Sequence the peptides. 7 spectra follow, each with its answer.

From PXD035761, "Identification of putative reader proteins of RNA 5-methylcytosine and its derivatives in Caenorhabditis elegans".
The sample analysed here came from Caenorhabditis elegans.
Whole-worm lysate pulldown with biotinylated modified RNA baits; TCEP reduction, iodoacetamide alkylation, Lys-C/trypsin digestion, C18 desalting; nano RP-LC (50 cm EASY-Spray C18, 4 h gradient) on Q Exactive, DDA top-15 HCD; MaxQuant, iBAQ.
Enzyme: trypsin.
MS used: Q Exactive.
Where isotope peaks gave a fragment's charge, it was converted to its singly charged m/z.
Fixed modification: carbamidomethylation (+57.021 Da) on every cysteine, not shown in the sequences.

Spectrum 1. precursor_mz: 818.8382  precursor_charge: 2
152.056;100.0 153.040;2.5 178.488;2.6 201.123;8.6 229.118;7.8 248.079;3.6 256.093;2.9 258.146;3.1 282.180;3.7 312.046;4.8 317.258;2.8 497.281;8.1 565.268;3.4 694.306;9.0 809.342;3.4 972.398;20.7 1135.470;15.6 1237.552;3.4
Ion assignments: 201.12: a(2), 229.12: b(2), 258.15: a(3), 565.27: y(5), 694.31: y(6), 809.34: y(7), 972.40: y(8), 1135.47: y(9)
Leading candidate: IDGSEYYDEASMEK (0.90)
Bonds covered: 6 of 13
Stretches of unproven order: I1-D2, G3-E5, A10-K14

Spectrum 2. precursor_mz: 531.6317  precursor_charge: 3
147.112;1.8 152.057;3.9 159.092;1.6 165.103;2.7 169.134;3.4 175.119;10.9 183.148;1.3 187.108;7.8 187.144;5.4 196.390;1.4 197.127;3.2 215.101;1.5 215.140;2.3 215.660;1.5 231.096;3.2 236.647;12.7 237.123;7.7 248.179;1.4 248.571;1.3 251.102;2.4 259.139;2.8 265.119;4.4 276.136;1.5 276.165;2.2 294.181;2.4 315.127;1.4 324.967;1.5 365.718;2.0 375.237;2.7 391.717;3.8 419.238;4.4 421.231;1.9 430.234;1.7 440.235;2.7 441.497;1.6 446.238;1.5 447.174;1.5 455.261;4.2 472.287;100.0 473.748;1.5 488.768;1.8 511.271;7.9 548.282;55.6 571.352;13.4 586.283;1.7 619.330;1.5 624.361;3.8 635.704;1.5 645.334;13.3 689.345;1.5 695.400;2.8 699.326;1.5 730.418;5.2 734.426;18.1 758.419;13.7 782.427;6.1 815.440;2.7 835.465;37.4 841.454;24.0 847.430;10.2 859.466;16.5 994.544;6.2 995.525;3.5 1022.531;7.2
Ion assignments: 169.13: internal VP-CO, 175.12: y(1), 187.14: internal IT-CO, 197.13: internal VP, 215.14: internal IT, 236.65: y(4)++, 237.12: internal TY-CO, 259.14: y(2)-NH3, 265.12: internal TY, 276.17: y(2), 375.24: y(3), 419.24: b(3), 421.23: b(7)-H2O++, 430.23: b(7)++, 455.26: y(4)-NH3, 472.29: y(4), 548.28: b(4), 571.35: y(5), 645.33: b(5), 734.43: y(6), 758.42: b(6), 835.47: y(7), 841.45: b(7)-H2O, 859.47: b(7), 1022.53: b(8)
Leading candidate: RYVEPITYVPVTR (0.99)
Bonds covered: 10 of 12
Stretches of unproven order: R1-V3

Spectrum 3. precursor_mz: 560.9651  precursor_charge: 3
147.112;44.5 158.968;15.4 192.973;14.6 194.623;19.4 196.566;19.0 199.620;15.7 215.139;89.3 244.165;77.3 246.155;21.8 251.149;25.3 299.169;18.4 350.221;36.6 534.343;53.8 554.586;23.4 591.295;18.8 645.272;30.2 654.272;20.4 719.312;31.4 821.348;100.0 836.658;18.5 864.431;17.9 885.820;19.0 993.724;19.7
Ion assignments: 147.11: y(1), 251.15: b(2), 299.17: internal ALN, 591.30: y(5), 821.35: y(7)
Leading candidate: LHVIALNVDDDESIK (0.90)
Bonds covered: 4 of 14
Stretches of unproven order: L1-H2, V3-V8, D11-I14

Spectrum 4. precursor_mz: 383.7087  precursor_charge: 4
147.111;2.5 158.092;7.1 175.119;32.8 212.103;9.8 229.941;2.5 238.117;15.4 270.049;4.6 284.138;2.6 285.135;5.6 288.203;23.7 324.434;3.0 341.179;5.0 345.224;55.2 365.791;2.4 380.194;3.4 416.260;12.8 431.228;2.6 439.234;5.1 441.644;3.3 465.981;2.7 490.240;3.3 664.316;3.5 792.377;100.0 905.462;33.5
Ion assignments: 158.09: y(1)-NH3, 175.12: y(1), 212.10: internal PN, 285.14: b(2), 288.20: y(2), 345.22: y(3), 380.19: internal EHL, 416.26: y(4), 664.32: b(5), 792.38: b(6), 905.46: b(7)
Leading candidate: FHEHLQLPNAGIR (0.99)
Bonds covered: 8 of 12
Stretches of unproven order: F1-H2, E3-L5, P8-N9

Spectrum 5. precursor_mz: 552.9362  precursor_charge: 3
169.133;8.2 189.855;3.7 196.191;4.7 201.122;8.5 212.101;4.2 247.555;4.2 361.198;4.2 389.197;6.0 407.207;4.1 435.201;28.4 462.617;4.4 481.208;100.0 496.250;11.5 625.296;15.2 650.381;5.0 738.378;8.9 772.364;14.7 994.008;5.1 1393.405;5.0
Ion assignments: 496.25: y(4), 625.30: y(5), 738.38: y(6), 772.36: b(8)
Leading candidate: DDRGVGTAFLESAYR (0.90)
Bonds covered: 4 of 14
Stretches of unproven order: D1-A8, S12-R15

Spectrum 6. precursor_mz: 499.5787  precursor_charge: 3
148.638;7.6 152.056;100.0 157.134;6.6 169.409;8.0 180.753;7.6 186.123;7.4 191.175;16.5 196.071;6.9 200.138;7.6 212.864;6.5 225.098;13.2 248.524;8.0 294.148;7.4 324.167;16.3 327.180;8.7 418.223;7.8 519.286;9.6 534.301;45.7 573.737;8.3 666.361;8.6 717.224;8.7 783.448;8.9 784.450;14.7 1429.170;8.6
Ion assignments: 225.10: b(2), 294.15: y(2), 324.17: b(3), 666.36: y(6)-CH4SO
Leading candidate: HSVLSNEFAAFM(ox)K (0.90)
Bonds covered: 3 of 12
Stretches of unproven order: H1-S2, L4-F11, M12-K13

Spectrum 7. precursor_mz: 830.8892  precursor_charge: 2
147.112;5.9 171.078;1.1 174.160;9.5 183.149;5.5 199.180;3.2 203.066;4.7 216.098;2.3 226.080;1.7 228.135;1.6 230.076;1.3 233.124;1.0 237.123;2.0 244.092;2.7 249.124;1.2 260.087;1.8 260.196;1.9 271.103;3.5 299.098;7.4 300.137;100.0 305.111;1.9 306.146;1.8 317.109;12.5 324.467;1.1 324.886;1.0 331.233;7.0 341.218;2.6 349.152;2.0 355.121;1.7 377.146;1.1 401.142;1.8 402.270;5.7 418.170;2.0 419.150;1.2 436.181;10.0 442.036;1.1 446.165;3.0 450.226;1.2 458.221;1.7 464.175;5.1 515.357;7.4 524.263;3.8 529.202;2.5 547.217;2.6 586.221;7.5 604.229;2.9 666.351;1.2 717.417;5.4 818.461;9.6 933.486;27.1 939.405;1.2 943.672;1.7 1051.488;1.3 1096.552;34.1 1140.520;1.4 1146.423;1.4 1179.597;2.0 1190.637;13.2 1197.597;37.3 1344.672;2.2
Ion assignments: 147.11: y(1), 203.07: b(2), 230.08: internal DGG, 249.12: internal FT, 260.09: b(3), 260.20: y(2), 299.10: b(4)-H2O, 306.15: internal GFT, 317.11: b(4), 331.23: y(3), 377.15: internal DGGF, 402.27: y(4), 436.18: a(5), 446.17: b(5)-H2O, 464.18: b(5), 515.36: y(5), 547.22: b(6)-H2O, 717.42: y(7), 818.46: y(8), 933.49: y(9), 1096.55: y(10), 1146.42: b(11), 1179.60: y(11)-H2O, 1197.60: y(11), 1344.67: y(12)
Leading candidate: SDGGFTYDTSDLAALK (0.99)
Bonds covered: 13 of 15
Stretches of unproven order: S1-D2, S10-D11